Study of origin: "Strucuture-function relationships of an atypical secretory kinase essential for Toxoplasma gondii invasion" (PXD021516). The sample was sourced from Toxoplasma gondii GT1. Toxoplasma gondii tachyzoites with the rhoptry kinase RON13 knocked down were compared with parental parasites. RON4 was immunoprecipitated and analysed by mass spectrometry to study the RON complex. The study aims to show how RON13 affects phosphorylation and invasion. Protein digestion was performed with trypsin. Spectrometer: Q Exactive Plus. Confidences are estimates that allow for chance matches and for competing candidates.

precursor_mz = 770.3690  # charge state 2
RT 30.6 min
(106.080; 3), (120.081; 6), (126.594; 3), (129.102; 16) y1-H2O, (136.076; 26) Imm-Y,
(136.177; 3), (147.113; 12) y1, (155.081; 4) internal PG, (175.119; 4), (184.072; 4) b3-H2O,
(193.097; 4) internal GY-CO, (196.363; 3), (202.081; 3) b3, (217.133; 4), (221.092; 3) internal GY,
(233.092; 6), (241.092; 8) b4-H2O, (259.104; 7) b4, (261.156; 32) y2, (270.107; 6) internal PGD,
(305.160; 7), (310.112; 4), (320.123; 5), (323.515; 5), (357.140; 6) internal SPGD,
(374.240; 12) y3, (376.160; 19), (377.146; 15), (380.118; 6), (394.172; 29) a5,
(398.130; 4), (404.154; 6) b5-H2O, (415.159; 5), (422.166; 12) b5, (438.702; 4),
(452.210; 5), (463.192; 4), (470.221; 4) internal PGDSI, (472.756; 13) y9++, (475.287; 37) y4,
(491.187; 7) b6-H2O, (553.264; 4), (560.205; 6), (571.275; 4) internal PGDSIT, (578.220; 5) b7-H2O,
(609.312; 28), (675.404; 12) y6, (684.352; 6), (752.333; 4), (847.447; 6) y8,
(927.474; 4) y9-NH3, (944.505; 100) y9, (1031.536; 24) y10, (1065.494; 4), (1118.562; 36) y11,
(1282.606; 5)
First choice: GGSGYSSPGDSITINK [almost certain]
Elemental formula: C64H102N18O26; Calculated monoisotopic mass: 1538.7213 Da; Matched intensity: 72%; Bonds covered: 11 of 15; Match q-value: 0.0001; Neutral mass: 1538.723 Da